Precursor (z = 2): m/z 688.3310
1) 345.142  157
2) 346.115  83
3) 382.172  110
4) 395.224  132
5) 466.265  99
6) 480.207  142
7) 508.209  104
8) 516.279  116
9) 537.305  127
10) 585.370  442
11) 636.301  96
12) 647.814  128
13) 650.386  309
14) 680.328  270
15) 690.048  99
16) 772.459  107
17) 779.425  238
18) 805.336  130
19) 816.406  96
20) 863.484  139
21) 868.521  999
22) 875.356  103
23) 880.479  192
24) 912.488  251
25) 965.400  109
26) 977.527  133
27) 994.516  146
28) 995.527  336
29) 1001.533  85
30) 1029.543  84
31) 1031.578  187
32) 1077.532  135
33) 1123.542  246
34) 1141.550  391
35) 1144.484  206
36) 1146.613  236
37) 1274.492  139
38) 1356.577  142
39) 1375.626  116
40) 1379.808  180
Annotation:
m/z 395.224: y3 +FTK
m/z 466.265: y4 +A
m/z 537.305: y5 +A
m/z 650.386: y6 +L
m/z 779.425: y7 +E
m/z 880.479: y8 +T
m/z 994.516: y9 +N
m/z 1141.550: y10 +M(+15.99)
m/z 1123.542: y10-H2O
m/z 636.301: y11-NH3²⁺
m/z 345.142: int NTE
Top candidate: SFM(+15.99)NTELAAFTK 0.99
Theoretical neutral mass: 1374.6490 Da | Error: -1.1 ppm | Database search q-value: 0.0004 | From protein: Protein S100-A11 (S100A11, P31949) | Taxon: Homo sapiens | Measured neutral mass: 1374.647 Da

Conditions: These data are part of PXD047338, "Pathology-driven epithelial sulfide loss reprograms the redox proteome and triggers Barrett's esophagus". The analysed material came from Homo sapiens. Proteolysis: trypsin. Mass spectrometer used: timsTOF Pro 2.